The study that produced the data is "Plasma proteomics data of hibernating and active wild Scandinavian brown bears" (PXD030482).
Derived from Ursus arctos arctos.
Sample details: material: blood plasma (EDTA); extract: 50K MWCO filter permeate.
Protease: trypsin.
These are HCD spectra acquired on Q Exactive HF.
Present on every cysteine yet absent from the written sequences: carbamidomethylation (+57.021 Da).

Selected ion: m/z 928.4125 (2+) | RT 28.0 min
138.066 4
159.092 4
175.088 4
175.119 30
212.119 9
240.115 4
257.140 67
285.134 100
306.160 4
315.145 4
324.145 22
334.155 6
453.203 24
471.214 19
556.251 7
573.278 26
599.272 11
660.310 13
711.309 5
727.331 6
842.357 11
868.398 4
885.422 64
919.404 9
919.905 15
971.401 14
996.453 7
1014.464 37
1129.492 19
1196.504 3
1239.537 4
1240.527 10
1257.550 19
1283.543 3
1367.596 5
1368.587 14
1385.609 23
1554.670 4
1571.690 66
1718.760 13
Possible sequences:
- HFWQQDEPQSPWDR | 0.99
Mods: none; Molecular formula: C84H110N24O25; Theoretical neutral mass: 1854.8074 Da; Bond coverage: 10 of 13; Residues whose order the peaks leave open: P8-Q9, P11-D13
Peaks accounted for:
y1 175.119
y4 573.278
y5 660.310
y7 885.422
y8 1014.464
y9 1129.492
y10 1257.550
y11 1385.609
y12 1571.690
y13 1718.760
b2 285.134
b3 471.214
b4 599.272
b5 727.331
b6 842.357
b7 971.401
b9 1196.504
b10 1283.543
y4-NH3 556.251
y7-NH3 868.398
y8-H2O 996.453
y10-H2O 1239.537
y10-NH3 1240.527
y11-H2O 1367.596
y11-NH3 1368.587
y12-NH3 1554.670
b3-H2O 453.203
a2 257.140
parent-H2O 2+ 919.404
parent-NH3 2+ 919.905
internal-FW-CO 306.160
internal-WQ 315.145
internal-FW 334.155
internal-PQSPWD 711.309
W immonium 159.092